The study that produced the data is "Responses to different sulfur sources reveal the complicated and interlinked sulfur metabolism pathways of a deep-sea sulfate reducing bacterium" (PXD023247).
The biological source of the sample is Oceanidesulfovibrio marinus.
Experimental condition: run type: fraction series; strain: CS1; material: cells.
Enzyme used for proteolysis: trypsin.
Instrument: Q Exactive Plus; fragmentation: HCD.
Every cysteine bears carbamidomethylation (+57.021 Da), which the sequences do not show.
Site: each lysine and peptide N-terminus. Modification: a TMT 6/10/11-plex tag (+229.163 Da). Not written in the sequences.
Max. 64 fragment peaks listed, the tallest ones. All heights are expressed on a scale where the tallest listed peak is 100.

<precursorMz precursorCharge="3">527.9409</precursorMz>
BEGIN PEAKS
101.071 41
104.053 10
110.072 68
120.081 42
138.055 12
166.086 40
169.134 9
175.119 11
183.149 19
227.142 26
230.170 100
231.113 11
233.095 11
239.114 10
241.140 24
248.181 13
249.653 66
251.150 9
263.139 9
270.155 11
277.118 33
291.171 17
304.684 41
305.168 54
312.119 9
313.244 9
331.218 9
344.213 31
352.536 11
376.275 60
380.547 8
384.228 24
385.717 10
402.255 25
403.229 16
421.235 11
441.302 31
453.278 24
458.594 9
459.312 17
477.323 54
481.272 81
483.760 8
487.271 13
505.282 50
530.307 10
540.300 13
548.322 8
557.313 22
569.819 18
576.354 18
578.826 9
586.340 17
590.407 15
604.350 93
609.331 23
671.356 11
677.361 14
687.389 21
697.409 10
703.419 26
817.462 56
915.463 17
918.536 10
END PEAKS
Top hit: NHQPVLHTMEF
Estimated confidence: 0.99
Other candidates: nothing close
Modified residues: only the fixed ones | Chemical formula: C68[13C]4H109N18[15N]O19S | Monoisotopic mass: 1580.7972 Da | Mass error: +2.3 ppm | Cleavages seen: 7 of 10 | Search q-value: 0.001 | Neutral mass: 1580.801 Da | Termini: one end was not made by the enzyme
Peaks accounted for: 101.071 Q immonium, 104.053 M immonium, 110.072 H immonium, 120.081 F immonium, 166.086 y1, 230.170 intact tag, 241.140 b2++, 277.118 y2-H2O, 305.168 b3++, 344.213 b1, 403.229 b5++, 453.278 a2, 481.272 b2, 548.322 internal PVLHT, 569.819 b8-H2O++, 578.826 b8++, 609.331 b3, 918.536 b6